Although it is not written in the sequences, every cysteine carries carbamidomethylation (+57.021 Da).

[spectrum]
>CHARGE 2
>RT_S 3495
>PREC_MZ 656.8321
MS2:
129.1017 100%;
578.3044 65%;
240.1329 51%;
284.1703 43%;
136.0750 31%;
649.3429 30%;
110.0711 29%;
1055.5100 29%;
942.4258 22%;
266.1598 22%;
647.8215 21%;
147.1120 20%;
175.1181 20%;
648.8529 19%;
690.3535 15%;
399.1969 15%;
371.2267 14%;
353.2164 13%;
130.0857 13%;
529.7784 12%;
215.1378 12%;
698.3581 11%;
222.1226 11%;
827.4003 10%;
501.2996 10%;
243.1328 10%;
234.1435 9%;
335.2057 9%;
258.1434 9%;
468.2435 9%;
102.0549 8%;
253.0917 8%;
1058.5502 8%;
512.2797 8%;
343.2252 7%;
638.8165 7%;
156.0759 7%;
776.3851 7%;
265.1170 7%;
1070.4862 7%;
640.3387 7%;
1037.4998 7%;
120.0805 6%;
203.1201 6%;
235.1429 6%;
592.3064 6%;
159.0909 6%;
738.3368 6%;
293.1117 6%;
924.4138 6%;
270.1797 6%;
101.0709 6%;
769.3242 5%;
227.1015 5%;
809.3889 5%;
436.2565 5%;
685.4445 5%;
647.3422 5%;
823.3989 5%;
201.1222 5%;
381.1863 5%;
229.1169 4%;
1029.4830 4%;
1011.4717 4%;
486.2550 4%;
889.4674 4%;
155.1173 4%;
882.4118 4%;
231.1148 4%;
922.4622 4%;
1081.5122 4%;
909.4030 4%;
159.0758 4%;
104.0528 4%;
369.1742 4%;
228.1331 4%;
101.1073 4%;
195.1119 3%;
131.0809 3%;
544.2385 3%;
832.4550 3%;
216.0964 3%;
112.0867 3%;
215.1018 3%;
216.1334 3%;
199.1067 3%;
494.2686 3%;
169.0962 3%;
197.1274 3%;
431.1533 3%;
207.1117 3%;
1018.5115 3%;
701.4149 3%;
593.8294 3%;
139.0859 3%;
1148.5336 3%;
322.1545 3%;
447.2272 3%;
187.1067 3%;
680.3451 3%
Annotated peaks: y(1) +K (147.1120); y(2) +H (284.1703); y(3) +D (399.1969); y(4) +L (512.2797); y(5) +W (698.3581); y(6) +E (827.4003); y(7) +D (942.4258); y(8) +L (1055.5100); y(9)²⁺ +K (592.3064); b(2) +EK (258.1434); b(3) +L (371.2267); b(4) +D (486.2550); b(8) (1029.4830); y(1)-H2O (129.1017); y(1)-NH3 (130.0857); y(2)-H2O (266.1598); y(3)-H2O (381.1863); y(4)-H2O (494.2686); y(5)-H2O (680.3451); y(6)-H2O (809.3889); y(7)-H2O (924.4138); y(8)-H2O (1037.4998); b(2)-H2O (240.1329); b(3)-H2O (353.2164); b(4)-H2O (468.2435); b(8)-H2O (1011.4717); b(9)-H2O (1148.5336); a(1) (102.0549); p-H2O²⁺ (647.8215); DEW internal (431.1533); LDEW internal (544.2385); Imm-K (101.1073); Imm-H (110.0711); Imm-W (159.0909)
What it could be: {"EKLDEWLDHK": "almost certain"}
Modified residues: none
Formula: C59H89N15O19
Theoretical neutral mass: 1311.6459 Da
Precursor mass error: +2.8 ppm
Explained intensity: 51%
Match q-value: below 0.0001
Order not shown by the fragments: none

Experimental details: Sample from Sparus aurata. The proteins were cleaved with trypsin. Analysis was carried out on Q Exactive.